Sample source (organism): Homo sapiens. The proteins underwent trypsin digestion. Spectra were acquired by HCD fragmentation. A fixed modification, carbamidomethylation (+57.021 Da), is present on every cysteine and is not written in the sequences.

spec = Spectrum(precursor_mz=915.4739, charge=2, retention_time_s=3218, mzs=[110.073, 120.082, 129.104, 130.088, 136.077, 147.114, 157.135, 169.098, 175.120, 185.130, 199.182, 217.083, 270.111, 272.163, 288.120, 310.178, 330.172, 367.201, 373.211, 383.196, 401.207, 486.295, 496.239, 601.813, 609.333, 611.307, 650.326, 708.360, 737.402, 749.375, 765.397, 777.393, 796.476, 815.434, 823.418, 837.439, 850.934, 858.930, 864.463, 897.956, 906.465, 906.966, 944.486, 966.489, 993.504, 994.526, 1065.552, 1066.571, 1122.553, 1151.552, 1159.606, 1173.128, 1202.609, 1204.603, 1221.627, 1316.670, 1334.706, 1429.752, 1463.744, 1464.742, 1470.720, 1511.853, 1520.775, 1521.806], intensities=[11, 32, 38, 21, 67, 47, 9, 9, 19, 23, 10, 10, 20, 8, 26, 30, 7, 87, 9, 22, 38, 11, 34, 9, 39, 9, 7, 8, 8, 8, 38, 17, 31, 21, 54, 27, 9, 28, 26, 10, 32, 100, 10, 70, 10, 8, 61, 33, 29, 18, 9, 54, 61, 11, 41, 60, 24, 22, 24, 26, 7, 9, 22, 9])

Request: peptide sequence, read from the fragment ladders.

The precursor sits at m/z 915.4739 with charge 2+, so the neutral mass is 1828.933 Da.

y series, read from the C-terminus, starting from water plus a proton (19.018):
y1 147.114: +128.096 = K
y2 310.178: +163.064 = Y
y3 367.201: +57.023 = G
y4 496.239: +129.038 = E
y5 609.333: +113.094 = L/I
y7 837.439: +228.106 = possibly D + L/I, or E + V, or M + P (order not shown)
y8 966.489: +129.050 = a mass that would fit E
y9 1065.552: +99.063 = V
y10 1202.609: +137.057 = H
y11 1316.670: +114.061 = N
y12 1429.752: +113.082 = L/I
From the final y ion to the full peptide (MH+): 400.19 = an unassigned stretch

The b ions, taken from the N-terminus, build up from a proton (1.007):
b2 185.130: +184.123 = possibly A + L/I (order not shown)
b3 272.163: +87.033 = S
b4 401.207: +129.044 = E
b? 765.397: +364.190 = an unassigned stretch
b? 864.463: +99.066 = V
b? 993.504: +129.041 = a mass that would fit E
b? 1122.553: +129.049 = E
b? 1221.627: +99.074 = V
b? 1334.706: +113.079 = L/I
b? 1463.744: +129.038 = E
b? 1520.775: +57.031 = G
What is left from the last b ion to MH+ less water: 291.15 = possibly K + Y (order not shown)

Partial sequence: [184.123 Da]SELNHV[129.041 Da]EVLEGYK. L stands for leucine or isoleucine, which have the same mass.

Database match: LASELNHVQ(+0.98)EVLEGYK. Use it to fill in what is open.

184.123: LA, 184.121 by calculation
129.041: Q(+0.98), 129.043 by calculation
Its calculated mass is 1828.921 Da, and the precursor gives 1828.933.

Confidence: very strong, 99%
Interpreted peaks:
110.073 → imm H
129.104 → y1-H2O
130.088 → y1-NH3
136.077 → imm Y
147.114 → y1
157.135 → a2
185.130 → b2
217.083 → internal SE
270.111 → internal ASE-H2O
272.163 → b3
288.120 → internal ASE
310.178 → y2
330.172 → internal SEL
367.201 → y3
373.211 → a4
383.196 → b4-H2O
401.207 → b4
496.239 → y4
601.813 → y10 2+
609.333 → y5
611.307 → b11 2+
650.326 → y11-NH3 2+
737.402 → a7
765.397 → b7
823.418 → y14 2+
837.439 → y7
858.930 → y15 2+
864.463 → b8
906.465 → p-H2O 2+
906.966 → p-NH3 2+
966.489 → y8
993.504 → b9
1065.552 → y9
1122.553 → b10
1202.609 → y10
1204.603 → b11-NH3
1221.627 → b11
1316.670 → y11
1334.706 → b12
1429.752 → y12
1463.744 → b13
1464.742 → b13 isotope
1520.775 → b14